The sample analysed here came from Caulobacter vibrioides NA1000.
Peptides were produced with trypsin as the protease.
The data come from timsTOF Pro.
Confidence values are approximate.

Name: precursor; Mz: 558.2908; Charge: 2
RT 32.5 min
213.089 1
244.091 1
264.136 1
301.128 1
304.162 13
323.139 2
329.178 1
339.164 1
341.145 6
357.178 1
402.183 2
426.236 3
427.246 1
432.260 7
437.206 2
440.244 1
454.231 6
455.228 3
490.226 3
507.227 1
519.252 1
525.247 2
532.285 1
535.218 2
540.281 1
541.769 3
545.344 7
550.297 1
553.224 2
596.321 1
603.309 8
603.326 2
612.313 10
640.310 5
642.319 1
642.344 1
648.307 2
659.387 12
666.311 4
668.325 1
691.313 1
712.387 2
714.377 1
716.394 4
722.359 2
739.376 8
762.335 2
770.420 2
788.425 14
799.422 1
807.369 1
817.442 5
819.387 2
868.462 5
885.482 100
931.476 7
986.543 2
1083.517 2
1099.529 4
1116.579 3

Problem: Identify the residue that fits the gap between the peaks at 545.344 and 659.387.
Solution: Taking the difference yields 114.043, in agreement with asparagine (N), residue mass 114.043.

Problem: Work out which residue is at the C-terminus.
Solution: Lysine (K)

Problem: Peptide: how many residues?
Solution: It contains 9 residues.

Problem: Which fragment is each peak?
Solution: 432.260: y(3) +WVK, 545.344: y(4) +L, 659.387: y(5) +N, 788.425: y(6) +E, 885.482: y(7) +P, 770.420: y(6)-H2O, 868.462: y(7)-NH3, 213.089: b(2)-H2O, 553.224: b(5)-H2O, 666.311: b(6)-H2O, 244.091: internal EN, 339.164: internal ENL-H2O, 341.145: internal PEN, 357.178: internal ENL, 454.231: internal PENL, 640.310: internal PENLW, 739.376: internal PENLWV

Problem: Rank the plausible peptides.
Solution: ETPENLWVK, very strong, 99%

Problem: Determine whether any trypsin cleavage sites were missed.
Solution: It has none.

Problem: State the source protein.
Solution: Acetyl-coenzyme A carboxylase carboxyl transferase subunit beta (accD, B8H660), residues 40 to 48.